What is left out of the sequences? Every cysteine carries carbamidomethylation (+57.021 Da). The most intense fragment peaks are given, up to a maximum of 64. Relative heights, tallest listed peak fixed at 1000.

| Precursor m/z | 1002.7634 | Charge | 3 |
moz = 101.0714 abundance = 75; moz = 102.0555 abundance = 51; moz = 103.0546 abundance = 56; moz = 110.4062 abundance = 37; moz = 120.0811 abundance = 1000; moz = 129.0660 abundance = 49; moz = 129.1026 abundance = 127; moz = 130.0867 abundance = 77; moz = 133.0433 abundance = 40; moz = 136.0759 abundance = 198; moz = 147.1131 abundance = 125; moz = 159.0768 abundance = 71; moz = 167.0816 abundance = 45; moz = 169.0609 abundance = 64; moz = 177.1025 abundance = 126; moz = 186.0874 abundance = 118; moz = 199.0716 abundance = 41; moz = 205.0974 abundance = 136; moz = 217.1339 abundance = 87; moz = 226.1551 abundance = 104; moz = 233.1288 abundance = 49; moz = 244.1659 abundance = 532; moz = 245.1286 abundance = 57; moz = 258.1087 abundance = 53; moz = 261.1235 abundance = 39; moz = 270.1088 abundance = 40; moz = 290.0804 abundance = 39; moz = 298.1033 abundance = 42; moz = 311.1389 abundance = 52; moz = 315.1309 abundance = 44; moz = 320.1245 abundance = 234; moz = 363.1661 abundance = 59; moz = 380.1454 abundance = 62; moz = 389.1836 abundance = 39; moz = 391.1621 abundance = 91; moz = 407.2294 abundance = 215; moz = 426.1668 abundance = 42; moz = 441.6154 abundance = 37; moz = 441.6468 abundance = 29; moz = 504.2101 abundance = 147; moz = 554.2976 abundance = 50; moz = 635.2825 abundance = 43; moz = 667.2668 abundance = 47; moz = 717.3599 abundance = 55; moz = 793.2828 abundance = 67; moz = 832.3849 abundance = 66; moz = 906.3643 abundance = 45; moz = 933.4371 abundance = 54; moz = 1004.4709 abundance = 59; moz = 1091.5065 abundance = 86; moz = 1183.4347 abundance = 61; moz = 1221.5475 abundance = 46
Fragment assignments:
120.0811 → imm. F
244.1659 → y2
320.1245 → b3
407.2294 → y3
136.0759 → imm. Y
504.2101 → internal CEIT
205.0974 → b2
129.1026 → y1-H2O
177.1025 → a2
147.1131 → y1
186.0874 → internal GQ
226.1551 → y2-H2O
391.1621 → b4
217.1339 → internal PF-CO
1091.5065 → y9
130.0867 → y1-NH3
101.0714 → imm. Q
159.0768 → internal TG
832.3849 → y6
380.1454 → internal TDY
1183.4347 → b11
363.1661 → a4
1004.4709 → y8
245.1286 → internal PF
717.3599 → y5
933.4371 → y7
258.1087 → internal QE
311.1389 → internal YF
102.0555 → imm. E
554.2976 → y4
233.1288 → internal YP-CO
315.1309 → internal GQE
635.2825 → b6
426.1668 → internal DYF
133.0433 → imm. C(cam)
290.0804 → internal CE
261.1235 → internal YP
389.1836 → internal PFGS
Likeliest peptide: FGDAPFGSDCEITGFGQESATDYFYPK, high, 99%
Formula: C136H184N30O46S | Calculated monoisotopic mass: 3005.2702 Da | Mass error: -0.6 ppm | Protein: Urokinase-type plasminogen activator (Plau, P29598) | Organism: Rattus norvegicus | Order not fixed by the main ion series: F1-G2, P5-F6, G7-E11, I12-E18

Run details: This one is from Rattus norvegicus. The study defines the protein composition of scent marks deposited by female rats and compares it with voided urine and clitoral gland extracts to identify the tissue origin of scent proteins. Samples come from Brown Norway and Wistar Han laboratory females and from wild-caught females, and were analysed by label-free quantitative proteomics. Sample conditions: method: nanoLC-MS/MS, data-dependent acquisition, label-free. Peptides were produced with trypsin as the protease.